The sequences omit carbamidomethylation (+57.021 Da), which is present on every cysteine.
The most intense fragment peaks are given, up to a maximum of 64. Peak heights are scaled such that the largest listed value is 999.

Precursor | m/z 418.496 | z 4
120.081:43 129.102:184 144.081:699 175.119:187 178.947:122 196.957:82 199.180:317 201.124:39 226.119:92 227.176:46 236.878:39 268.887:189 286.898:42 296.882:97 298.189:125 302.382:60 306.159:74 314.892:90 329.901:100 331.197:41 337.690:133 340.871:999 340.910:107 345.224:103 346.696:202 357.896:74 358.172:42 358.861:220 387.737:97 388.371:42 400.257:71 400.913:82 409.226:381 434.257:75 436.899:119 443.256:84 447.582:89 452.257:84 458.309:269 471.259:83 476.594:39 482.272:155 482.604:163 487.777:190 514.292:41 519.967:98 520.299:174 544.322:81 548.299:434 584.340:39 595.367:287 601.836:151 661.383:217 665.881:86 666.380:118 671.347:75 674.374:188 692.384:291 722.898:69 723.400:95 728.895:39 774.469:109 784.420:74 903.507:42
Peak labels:
- y1, 175.119
- y2, 306.159
- y3, 434.257
- y4, 548.299
- y5, 661.383
- y5^2+, 331.197
- y6, 774.469
- y6^2+, 387.737
- y7, 903.507
- y7^2+, 452.257
- y8^2+, 487.777
- y9^2+, 544.322
- y10^2+, 601.836
- y11^2+, 665.881
- y12^2+, 722.898
- y12^3+, 482.272
- y13^3+, 519.967
- b2, 227.176
- b5, 584.340
- y7-18^2+, 443.256
- a2, 199.180
- int NKD, 358.172
- int LNKD, 471.259
- y12^3+ isotope, 482.604
- y13^3+ isotope, 520.299
- y11^2+ isotope, 666.380
- y12^2+ isotope, 723.400
Ranked matches:
1. LLNKDLAELINKMR (99%)
PTMs: none | Calculated mass: 1669.9549 Da | Matched intensity: 36% | Precursor neutral mass: 1669.955 Da | Order not shown by the fragments: none

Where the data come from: The origin of the sample is Homo sapiens. Recorded for this sample: material: cultured breast cancer cells. Peptides were generated by digestion with trypsin. Fragmented using HCD.